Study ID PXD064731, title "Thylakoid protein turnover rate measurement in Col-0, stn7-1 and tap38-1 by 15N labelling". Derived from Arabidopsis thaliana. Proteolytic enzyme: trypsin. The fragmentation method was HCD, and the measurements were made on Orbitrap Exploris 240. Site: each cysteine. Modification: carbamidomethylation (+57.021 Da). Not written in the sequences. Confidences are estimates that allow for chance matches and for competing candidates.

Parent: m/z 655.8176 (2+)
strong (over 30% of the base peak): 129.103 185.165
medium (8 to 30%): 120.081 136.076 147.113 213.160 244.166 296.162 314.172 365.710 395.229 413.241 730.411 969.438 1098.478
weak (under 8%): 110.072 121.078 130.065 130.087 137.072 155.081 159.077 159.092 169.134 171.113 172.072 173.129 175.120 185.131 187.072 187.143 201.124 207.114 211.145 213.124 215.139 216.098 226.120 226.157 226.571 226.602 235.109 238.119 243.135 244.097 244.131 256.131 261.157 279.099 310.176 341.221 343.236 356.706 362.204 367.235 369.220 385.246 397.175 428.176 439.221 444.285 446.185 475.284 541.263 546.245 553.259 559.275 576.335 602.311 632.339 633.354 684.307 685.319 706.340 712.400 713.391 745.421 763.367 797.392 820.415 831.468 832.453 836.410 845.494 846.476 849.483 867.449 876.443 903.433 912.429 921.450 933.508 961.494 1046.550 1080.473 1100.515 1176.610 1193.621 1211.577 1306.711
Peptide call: VLEGDLMNEYK [99%]
Mods: none | Calculated mass: 1309.6224 Da | Precursor error: -1.3 ppm | Intensity explained: 43% | Backbone bonds with an ion: 10 of 10 | Neutral mass: 1309.621 Da | Residues the ladder does not order: none
Assigned peaks:
y1-H2O	129.103
y1-NH3	130.087
imm. Y	136.076
y1	147.113
a2	185.165
b2	213.160
y2	310.176
y3	439.221
y4	553.259
y5	684.307
y6	797.392
y7	912.429
y8	969.438
y9-H2O	1080.473
y9	1098.478
y10	1211.577
Likely co-fragmented peptide: VISDDKLFGGTTPGTITNK, 3+, precursor 655.35. Ions: y2 261.157, y3 362.204, y5 576.335, y7 730.411, y11 1046.550, y12 1193.621, y13 1306.711